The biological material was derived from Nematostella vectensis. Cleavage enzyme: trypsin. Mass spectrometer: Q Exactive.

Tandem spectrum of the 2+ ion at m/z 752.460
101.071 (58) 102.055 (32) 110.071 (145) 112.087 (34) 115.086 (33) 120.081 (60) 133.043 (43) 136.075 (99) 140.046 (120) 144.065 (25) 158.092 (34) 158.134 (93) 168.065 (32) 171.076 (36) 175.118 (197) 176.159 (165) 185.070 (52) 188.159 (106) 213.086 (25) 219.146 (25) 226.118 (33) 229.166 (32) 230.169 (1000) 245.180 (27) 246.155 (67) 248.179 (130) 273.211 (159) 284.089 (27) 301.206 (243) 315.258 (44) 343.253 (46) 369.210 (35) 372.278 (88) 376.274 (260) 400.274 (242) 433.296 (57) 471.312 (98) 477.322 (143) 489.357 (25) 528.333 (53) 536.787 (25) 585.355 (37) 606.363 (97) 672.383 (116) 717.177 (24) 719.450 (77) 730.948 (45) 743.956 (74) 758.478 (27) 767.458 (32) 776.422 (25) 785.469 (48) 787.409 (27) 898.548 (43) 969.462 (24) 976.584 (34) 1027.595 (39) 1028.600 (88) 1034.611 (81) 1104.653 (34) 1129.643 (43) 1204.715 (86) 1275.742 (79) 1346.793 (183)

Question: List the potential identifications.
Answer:
#1 [TMT6plex]-AVAGGSILQ[Deamidated]TK[TMT6plex]: secure, 99%

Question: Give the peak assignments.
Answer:
230.169,intact tag
376.274,y1
301.206,b1
400.274,b2
273.211,a1
477.322,y2
672.383,b6
471.312,b3
606.363,y3
372.278,a2
719.450,y4
528.333,b4
785.469,b7
898.548,b8
1027.595,b9
585.355,b5
976.584,y7
1104.653,y9
767.458,b7-H2O

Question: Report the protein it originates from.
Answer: H15 domain-containing protein (NEMVEDRAFT_v1g29793, A7SLB2), residues 56 to 66.

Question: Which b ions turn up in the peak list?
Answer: b1, b2, b3, b4, b5, b6, b7, b8 and b9.